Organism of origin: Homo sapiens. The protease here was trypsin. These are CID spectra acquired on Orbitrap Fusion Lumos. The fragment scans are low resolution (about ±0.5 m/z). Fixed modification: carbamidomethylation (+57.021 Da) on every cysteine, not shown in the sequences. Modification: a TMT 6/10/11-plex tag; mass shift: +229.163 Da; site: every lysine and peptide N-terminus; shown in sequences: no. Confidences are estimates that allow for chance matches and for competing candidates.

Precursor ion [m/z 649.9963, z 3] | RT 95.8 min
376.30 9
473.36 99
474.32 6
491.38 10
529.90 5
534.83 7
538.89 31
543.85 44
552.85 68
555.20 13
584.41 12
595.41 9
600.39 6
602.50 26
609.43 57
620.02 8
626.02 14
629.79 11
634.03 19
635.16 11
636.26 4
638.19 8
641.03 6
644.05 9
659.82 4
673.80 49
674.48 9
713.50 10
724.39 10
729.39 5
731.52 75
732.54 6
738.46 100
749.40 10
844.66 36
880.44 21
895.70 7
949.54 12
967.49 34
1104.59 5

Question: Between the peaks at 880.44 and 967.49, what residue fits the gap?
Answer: A gap of 87.05 fits serine (S), residue mass 87.03.

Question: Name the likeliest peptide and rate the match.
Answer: DCMLMSHLEEPK
ID confidence: 99%

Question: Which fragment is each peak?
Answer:
| m/z | ion |
|---|---|
| 376.30 | y1 +K |
| 473.36 | y2 +P |
| 602.50 | y3 +E |
| 731.52 | y4 +E |
| 844.66 | y5 +L |
| 491.38 | y6 2+ +H |
| 534.83 | y7 2+ +S |
| 749.40 | b4 |
| 880.44 | b5 +M |
| 967.49 | b6 +S |
| 1104.59 | b7 +H |
| 552.85 | b7 2+ |
| 609.43 | b8 2+ +L |
| 673.80 | b9 2+ +E |
| 738.46 | b10 2+ +E |
| 584.41 | y3-H2O |
| 949.54 | b6-H2O |
| 543.85 | b7-H2O 2+ |
| 729.39 | b10-H2O 2+ |
| 713.50 | y4-H2O or y10-H2O 2+ |
| 644.05 | prec-H2O 3+ |
| 474.32 | y2 iso1 |
| 732.54 | y4 iso1 |

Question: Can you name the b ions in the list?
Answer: b4, b5, b6, b7, b8, b9 and b10.